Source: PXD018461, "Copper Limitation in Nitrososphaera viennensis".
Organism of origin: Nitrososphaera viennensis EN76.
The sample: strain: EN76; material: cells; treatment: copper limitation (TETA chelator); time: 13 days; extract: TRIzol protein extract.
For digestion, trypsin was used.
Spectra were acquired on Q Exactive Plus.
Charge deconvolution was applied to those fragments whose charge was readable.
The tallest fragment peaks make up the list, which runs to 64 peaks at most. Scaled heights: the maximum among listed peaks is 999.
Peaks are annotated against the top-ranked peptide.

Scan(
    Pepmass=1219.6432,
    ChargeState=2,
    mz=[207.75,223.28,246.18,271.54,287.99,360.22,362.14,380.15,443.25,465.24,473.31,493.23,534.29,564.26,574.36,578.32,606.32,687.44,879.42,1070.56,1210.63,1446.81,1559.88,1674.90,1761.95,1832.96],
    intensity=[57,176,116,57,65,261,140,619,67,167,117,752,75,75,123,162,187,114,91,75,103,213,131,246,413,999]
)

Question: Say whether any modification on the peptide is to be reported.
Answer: No reportable modification.

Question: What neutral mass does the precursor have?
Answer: 2437.272 Da, i.e. (m/z − 1.00728) × 2.

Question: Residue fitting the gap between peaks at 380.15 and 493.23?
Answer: The residue mass of leucine or isoleucine (L/I) is 113.08, which matches the gap of 113.08.

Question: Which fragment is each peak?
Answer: 246.18 [y2 +VK] | 360.22 [y3 +N] | 473.31 [y4 +L] | 574.36 [y5 +T] | 687.44 [y6 +L] | 1446.81 [y13] | 1559.88 [y14 +I] | 1674.90 [y15 +D] | 1761.95 [y16 +S] | 1832.96 [y17 +A] | 380.15 [b3 +YTD] | 493.23 [b4 +L] | 606.32 [b5 +I] | 879.42 [b8 +ASD] | 362.14 [b3-H2O] | 465.24 [a4] | 578.32 [a5] | 1210.63 [precursor-H2O²⁺] | 443.25 [int. TDLI]

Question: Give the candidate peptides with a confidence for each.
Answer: YTDLIASDISTNVSRDLTLNVK (99%)

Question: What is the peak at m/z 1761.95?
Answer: The ion at m/z 1761.95 is y16, corresponding to the last 16 residues (SDISTNVSRDLTLNVK), charge 1+.

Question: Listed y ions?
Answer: y2, y3, y4, y5, y6, y13, y14, y15, y16 and y17.

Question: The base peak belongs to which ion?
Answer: What appears at m/z 1832.96 is y17, namely the last 17 residues (ASDISTNVSRDLTLNVK), charge 1+.